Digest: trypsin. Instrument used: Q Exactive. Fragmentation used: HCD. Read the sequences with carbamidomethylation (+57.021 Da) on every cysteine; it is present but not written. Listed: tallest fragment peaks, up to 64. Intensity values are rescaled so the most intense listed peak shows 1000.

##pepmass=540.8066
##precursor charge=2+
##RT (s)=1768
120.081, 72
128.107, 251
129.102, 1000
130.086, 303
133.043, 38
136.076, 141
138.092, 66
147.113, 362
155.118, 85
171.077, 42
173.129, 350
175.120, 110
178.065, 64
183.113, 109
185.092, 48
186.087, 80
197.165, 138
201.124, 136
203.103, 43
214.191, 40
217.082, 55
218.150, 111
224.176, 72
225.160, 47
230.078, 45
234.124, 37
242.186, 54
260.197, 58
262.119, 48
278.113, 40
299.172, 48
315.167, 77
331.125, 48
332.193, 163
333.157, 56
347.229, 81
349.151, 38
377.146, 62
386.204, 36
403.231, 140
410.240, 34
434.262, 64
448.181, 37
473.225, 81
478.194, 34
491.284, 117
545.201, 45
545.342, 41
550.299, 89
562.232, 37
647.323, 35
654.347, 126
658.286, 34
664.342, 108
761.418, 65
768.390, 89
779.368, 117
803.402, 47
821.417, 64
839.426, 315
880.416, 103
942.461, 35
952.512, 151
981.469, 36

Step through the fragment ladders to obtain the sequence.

The precursor at m/z 540.8066 with charge 2+ has a neutral mass of 1079.599 Da.

The y series is read from the C-terminus and starts from water plus a proton (19.018):
y1 147.113: +128.095 = K
y2 260.197: +113.084 = L/I
y3 347.229: +87.032 = S
y4 434.262: +87.033 = S
y5 491.284: +57.022 = G
y6 654.347: +163.063 = Y
y7 768.390: +114.043 = N
y8 839.426: +71.036 = A
y9 952.512: +113.086 = L/I
Last y -> MH+ (whole peptide): 128.09 = K

b fragments, read from the N-terminus, starting with one proton (1.007):
b2 242.186: +241.179 = a gap (could be K + L/I, in either order)
b ion 821.417: +579.231 = unidentified residues
From: last b ion; to: whole peptide (MH+ - H2O); difference: 241.18 = a gap (could be K + L/I, in either order)

The matched peptide reads KLANYGSSIK and has a calculated mass of 1079.598 Da. The ladders do not distinguish L from I.

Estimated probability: 99%
Matched peaks: 129.102 = y(1)-H2O, 130.086 = y(1)-NH3, 136.076 = imm Y, 147.113 = y(1), 214.191 = a(2), 224.176 = b(2)-H2O, 225.160 = b(2)-NH3, 242.186 = b(2), 260.197 = y(2), 299.172 = LAN internal, 347.229 = y(3), 349.151 = ANY internal, 410.240 = b(4)-NH3, 434.262 = y(4), 491.284 = y(5), 654.347 = y(6), 768.390 = y(7), 803.402 = b(8)-H2O, 821.417 = b(8), 839.426 = y(8), 952.512 = y(9)
Apparently also in the isolation window: VTTDNFANAK [z=2] - 201.124 = b(2), 218.150 = y(2), 332.193 = y(3), 403.231 = y(4), 550.299 = y(5), 664.342 = y(6), 779.368 = y(7), 880.416 = y(8), 981.469 = y(9)